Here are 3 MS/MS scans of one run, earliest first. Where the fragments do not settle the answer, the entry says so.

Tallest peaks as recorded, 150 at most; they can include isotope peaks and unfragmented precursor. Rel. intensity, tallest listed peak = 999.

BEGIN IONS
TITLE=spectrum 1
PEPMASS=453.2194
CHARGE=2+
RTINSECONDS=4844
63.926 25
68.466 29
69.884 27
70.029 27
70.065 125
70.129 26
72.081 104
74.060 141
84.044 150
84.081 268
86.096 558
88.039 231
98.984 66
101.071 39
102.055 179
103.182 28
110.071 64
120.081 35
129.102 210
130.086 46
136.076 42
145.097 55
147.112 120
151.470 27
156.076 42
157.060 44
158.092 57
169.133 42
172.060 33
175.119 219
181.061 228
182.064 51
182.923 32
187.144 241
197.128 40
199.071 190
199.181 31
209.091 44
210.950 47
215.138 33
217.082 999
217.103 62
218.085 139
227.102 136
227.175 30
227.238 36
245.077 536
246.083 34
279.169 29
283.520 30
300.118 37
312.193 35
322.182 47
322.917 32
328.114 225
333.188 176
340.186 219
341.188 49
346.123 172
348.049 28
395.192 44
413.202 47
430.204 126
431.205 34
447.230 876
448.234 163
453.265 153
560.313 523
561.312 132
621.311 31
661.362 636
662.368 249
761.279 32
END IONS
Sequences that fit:
1. DETINSAR | 90%
Cleavages seen: 5 of 7 | From protein: 36 kDa antigen (HP_1488, P94851) | Species: Helicobacter pylori
Annotated peaks: y(1) = 175.119, y(3) = 333.188, y(4) = 447.230, y(5) = 560.313, y(6) = 661.362, b(2) = 245.077, b(3) = 346.123, y(1)-NH3 = 158.092, y(4)-NH3 = 430.204, y(6)-H2O++ = 322.182, b(3)-H2O = 328.114, a(1) = 88.039, a(2) = 217.082, TI-CO internal = 187.144, TI-H2O internal = 197.128, TI internal = 215.138, imm T = 74.060, imm E-H2O = 84.044, imm L/I = 86.096, imm E = 102.055, a(2) isotope = 218.085, b(2) isotope = 246.083, y(4)-NH3 isotope = 431.205, y(4) isotope = 448.234, y(5) isotope = 561.312, y(6) isotope = 662.368

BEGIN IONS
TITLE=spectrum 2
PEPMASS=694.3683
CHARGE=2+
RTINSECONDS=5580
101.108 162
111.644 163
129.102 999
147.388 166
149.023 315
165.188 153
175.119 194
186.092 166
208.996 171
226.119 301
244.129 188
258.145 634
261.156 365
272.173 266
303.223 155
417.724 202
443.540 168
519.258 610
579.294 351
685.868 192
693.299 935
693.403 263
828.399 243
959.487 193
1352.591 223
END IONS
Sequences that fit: not identified

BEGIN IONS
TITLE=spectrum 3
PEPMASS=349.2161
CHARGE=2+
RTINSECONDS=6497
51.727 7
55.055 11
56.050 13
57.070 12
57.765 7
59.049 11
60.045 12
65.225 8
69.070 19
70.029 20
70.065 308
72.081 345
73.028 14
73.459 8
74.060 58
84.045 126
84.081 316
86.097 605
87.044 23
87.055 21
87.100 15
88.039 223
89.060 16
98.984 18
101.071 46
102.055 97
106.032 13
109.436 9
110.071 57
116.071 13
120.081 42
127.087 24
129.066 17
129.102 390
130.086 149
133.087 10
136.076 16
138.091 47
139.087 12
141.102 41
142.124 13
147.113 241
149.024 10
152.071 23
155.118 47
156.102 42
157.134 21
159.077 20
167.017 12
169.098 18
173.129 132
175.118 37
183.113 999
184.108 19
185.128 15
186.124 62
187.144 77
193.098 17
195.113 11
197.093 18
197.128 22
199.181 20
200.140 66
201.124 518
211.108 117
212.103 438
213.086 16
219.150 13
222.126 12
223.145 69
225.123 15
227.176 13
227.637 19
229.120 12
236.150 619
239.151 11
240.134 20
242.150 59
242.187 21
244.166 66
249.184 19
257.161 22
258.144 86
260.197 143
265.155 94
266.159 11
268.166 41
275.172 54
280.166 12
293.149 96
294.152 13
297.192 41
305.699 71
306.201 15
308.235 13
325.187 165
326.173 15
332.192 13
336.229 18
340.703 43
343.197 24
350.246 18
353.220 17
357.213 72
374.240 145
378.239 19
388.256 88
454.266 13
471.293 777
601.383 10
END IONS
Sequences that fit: none found

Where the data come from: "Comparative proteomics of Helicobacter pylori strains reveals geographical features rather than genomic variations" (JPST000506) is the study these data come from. Digestion of the proteins employed trypsin.